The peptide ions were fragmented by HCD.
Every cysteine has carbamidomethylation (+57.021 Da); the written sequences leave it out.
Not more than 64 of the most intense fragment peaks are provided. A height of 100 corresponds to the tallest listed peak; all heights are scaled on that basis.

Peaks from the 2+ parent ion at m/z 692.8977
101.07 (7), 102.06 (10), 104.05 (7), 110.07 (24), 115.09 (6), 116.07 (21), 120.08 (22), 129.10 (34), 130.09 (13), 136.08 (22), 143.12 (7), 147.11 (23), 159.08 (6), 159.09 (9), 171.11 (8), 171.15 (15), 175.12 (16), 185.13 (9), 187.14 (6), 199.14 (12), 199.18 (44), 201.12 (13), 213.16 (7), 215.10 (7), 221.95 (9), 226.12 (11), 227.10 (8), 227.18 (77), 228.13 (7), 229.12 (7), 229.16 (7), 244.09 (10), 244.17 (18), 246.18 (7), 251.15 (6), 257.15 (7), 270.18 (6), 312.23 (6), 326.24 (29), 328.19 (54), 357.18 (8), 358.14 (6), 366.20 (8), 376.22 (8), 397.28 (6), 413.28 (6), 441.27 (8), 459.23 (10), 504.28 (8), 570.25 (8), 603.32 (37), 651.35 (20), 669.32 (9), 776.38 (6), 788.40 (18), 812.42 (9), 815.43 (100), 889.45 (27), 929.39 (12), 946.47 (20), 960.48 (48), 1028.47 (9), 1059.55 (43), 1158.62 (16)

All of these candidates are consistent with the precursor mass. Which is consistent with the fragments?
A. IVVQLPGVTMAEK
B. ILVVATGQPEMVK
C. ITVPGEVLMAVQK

Answer: B
Ion matches (b and y): 3 for A, 10 for B and 1 for C.

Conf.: high, 99%
Peak annotations: 147.11 y1; 246.18 y2; 603.32 y5; 788.40 y7; 889.45 y8; 960.48 y9; 1059.55 y10; 1158.62 y11; 227.18 b2; 326.24 b3; 129.10 y1-H2O; 130.09 y1-NH3; 229.16 y2-NH3; 199.18 a2; 270.18 internal VVA; 312.23 internal LVV; 358.14 internal PEM; 101.07 imm Q; 102.06 imm E; 104.05 imm M